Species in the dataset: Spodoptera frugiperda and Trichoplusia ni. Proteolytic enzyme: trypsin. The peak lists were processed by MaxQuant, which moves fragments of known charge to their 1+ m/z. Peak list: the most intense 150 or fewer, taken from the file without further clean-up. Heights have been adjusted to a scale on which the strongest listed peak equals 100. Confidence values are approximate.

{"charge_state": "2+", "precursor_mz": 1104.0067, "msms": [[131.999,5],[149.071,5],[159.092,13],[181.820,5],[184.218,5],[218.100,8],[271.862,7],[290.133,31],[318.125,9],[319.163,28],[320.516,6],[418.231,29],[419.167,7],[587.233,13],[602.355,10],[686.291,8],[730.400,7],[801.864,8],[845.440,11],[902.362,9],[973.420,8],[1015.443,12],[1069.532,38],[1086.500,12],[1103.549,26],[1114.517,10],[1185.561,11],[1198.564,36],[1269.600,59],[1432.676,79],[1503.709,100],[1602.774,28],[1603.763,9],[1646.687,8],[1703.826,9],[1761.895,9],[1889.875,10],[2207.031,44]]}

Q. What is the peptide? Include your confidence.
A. WMEGTVAYAESHDQALVGDK
Confidence: 99%

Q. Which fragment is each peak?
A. 1503.709 -> y_14, 1432.676 -> y_13, 1269.600 -> y_12, 1069.532 -> y_10, 1198.564 -> y_11, 290.133 -> a_2, 418.231 -> y_4, 319.163 -> y_3, 1602.774 -> y_15, 587.233 -> b_5-H2O, 159.092 -> Imm-W, 845.440 -> y_8, 1889.875 -> y_18, 602.355 -> y_6, 318.125 -> b_2, 1703.826 -> y_16, 686.291 -> b_6-H2O, 419.167 -> a_3, 730.400 -> y_7

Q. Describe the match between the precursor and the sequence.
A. That is an error of -0.6 ppm, since the calculated m/z is 1104.0073.

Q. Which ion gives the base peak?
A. Assignment for m/z 1503.709: y_14, i.e. the last 14 residues (AYAESHDQALVGDK), charge 1+.